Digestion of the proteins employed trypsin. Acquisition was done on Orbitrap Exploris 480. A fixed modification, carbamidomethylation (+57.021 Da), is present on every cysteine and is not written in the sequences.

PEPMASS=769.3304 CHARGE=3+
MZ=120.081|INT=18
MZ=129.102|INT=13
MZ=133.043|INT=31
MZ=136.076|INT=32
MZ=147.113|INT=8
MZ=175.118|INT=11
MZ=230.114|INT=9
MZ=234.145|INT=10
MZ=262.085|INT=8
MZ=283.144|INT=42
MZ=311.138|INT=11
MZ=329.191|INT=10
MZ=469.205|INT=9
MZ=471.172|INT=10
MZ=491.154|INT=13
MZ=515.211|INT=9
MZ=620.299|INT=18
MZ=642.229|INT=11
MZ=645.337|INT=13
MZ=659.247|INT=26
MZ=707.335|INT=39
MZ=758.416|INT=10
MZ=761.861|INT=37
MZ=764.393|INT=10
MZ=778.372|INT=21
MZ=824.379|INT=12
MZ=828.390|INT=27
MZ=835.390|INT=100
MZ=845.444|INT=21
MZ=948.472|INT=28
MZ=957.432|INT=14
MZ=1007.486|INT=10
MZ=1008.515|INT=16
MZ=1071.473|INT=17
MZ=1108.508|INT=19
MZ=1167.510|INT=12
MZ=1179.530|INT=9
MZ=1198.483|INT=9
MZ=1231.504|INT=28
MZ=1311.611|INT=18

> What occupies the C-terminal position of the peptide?
It is arginine (R).

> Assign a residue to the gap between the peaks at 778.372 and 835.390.
The spacing comes out at 57.018. That corresponds to glycine (G), residue mass 57.021.

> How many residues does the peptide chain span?
Residue count: 23.

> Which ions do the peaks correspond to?
835.390 [y8]; 707.335 [y6]; 133.043 [imm C(cam)]; 948.472 [y9]; 659.247 [b6]; 778.372 [y7]; 1108.508 [y10]; 620.299 [y5]; 491.154 [b4]; 824.379 [y17²⁺]; 175.118 [y1]; 642.229 [b6-NH3]; 1179.530 [y11]; 1198.483 [b13]; 469.205 [internal PEGGGA]; 230.114 [internal TQ]; 262.085 [b2]

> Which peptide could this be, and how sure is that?
TCDNPAPEGGGAACLGASSETQR, probability 99%

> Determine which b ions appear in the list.
b2, b4, b6 and b13.

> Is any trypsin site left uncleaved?
None present.

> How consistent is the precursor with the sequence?
m/z calculated: 769.3306. Resulting error: -0.2 ppm.

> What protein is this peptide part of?
MACPF domain-containing protein (A0A8C4EN75), residues 521 to 543.